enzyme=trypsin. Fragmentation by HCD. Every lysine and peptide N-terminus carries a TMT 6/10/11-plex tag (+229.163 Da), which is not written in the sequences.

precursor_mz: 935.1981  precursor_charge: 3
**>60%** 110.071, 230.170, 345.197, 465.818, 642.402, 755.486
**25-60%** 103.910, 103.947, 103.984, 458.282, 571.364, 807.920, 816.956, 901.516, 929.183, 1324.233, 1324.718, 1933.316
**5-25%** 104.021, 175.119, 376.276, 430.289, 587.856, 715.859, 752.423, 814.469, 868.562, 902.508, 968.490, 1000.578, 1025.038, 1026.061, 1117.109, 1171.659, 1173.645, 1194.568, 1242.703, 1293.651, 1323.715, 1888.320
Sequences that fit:
1. DIIAILGMDELSEEDKLVVSR, probability 99%
Mods: only the fixed ones
Chemical formula: C117[13C]8H213N27[15N]2O40S
Monoisotopic mass: 2802.5454 Da
Share of listed intensity explained: 56%
Bond coverage: 11 of 20
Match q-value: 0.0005
Observed mass: 2802.572 Da
Fragment annotation: 175.12 y1, 230.17 intact tag, 345.20 b1, 430.29 a2, 458.28 b2, 465.82 y6++, 571.36 b3, 587.86 y8++, 642.40 b4, 752.42 y11++, 755.49 b5, 816.96 y12++, 868.56 b6, 929.18 p-H2O+++, 968.49 y15++, 1025.04 y16++, 1117.11 y18++, 1171.66 b9, 1173.65 y19++